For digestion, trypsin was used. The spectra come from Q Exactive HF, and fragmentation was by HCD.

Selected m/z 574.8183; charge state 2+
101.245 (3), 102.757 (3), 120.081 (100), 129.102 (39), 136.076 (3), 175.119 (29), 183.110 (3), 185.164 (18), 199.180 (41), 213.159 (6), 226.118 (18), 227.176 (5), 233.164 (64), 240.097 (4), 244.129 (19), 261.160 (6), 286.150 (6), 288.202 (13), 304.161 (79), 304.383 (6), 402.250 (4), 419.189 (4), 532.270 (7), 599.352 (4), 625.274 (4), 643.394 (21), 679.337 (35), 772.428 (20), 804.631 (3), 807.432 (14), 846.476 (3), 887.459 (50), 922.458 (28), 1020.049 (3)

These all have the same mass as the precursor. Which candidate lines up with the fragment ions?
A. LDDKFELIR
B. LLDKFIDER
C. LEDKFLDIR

Choice B, LLDKFIDER. Series b and y, matched ions: 2 for A, 8 for B and 2 for C.

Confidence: 0.99
Identified fragments: 120.08 (Imm-F), 304.16 (y2), 233.16 (int(FI-CO)), 199.18 (a2), 679.34 (y5), 175.12 (y1), 922.46 (y7), 244.13 (int(DK)), 807.43 (y6), 532.27 (y4), 261.16 (int(FI)), 286.15 (y2-H2O), 227.18 (b2), 419.19 (y3), 599.35 (b5-H2O)